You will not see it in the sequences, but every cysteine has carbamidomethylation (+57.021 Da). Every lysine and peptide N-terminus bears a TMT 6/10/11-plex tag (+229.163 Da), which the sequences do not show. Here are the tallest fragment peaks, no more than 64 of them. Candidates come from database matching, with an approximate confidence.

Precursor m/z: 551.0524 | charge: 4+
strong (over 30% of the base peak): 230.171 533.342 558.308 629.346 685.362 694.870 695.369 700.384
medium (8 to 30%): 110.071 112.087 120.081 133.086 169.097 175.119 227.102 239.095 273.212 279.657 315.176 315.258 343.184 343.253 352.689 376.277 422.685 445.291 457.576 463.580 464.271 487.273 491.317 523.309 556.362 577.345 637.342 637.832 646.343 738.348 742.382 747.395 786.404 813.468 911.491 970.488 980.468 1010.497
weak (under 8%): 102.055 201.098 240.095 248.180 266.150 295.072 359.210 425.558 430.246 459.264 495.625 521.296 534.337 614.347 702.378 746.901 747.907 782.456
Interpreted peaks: 700.384 [b5], 695.369 [y13++ M+1], 694.870 [y13++], 629.346 [b4], 230.171 [tag ion], 558.308 [b3], 685.362 [y6], 646.343 [y12++], 175.119 [y1], 813.468 [b6], 637.342 [y12-H2O++], 637.832 [y12-NH3++], 112.087 [immonium R-NH3], 169.097 [internal-PA], 343.184 [y6++], 786.404 [y7], 1010.497 [y9], 487.273 [b2], 463.580 [y13+++], 110.071 [immonium H], 227.102 [internal-PE], 102.055 [immonium E], 459.264 [y4], 266.150 [internal-PPA], 359.210 [b1]
Leading candidate: EQAAALPPALSHTPEVQGR - firm, 99%
Modifications: only the fixed ones; Monoisotopic mass: 2200.1803 Da; Error: +0.1 ppm; Intensity explained: 59%; Taxon: Mus musculus; Observed mass: 2200.180 Da; Residues the ladder does not order: P8-L10, S11-H12, P14-E15, V16-G18

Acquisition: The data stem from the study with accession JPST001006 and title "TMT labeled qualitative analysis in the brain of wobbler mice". Sample: Mus musculus. The study compares brain proteomes of wobbler mice, a model of amyotrophic lateral sclerosis (ALS), with wild-type littermates. Samples were TMT-labelled, pooled and fractionated at high pH; each run is one fraction of the pooled mixture. Brain proteins digested, TMT-labelled, pooled, high-pH reversed-phase fractionated; LC-MS/MS on Q Exactive. Recorded for this sample: material: brain; tmt mix: wobbler and wild type; fraction: 5. The sample was digested using trypsin. Measured on Q Exactive.